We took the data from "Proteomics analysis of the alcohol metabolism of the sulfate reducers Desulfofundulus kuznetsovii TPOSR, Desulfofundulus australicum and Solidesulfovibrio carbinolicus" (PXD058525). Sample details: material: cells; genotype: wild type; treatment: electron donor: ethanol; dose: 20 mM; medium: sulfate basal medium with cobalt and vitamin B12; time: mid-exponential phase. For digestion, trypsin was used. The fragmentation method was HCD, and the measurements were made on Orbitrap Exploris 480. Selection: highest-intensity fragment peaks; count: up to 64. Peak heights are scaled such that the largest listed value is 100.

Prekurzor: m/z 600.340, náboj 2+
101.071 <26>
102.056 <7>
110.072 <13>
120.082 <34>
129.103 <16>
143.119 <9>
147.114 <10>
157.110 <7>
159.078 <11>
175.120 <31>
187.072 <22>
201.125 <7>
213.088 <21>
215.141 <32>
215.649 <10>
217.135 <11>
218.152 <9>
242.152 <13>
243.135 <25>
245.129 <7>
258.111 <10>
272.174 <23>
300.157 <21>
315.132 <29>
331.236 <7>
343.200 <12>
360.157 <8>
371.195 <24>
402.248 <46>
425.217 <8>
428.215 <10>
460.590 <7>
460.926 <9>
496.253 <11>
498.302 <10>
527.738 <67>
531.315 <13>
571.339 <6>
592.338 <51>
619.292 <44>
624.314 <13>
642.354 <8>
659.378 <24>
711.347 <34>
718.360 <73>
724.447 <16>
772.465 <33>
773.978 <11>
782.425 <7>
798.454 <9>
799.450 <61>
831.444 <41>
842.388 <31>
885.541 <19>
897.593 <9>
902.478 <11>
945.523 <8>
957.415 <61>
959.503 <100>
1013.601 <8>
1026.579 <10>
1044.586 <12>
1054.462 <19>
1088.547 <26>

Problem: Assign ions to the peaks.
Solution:
* 147.114 = y1
* 218.152 = y2
* 331.236 = y3
* 531.315 = y5
* 659.378 = y6
* 772.465 = y7
* 885.541 = y8
* 1013.601 = y9
* 187.072 = b2
* 315.132 = b3
* 428.215 = b4
* 129.103 = y1-H2O
* 201.125 = y2-NH3
* 642.354 = y6-NH3
* 498.302 = y9-H2O 2+
* 159.078 = a2
* 101.071 = Q immonium
* 102.056 = E immonium

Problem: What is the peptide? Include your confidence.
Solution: {"GEQLIQAELAK": "99%"}
Likely interfering peptide: FPDMSQAYSR, charge 2, m/z 601.27; its peaks: y1 175.120, b2 245.129, b3 360.157, y3 425.217, y4 496.253, y5 624.314, y6 711.347, y7 842.388, y8 957.415, y9 1054.462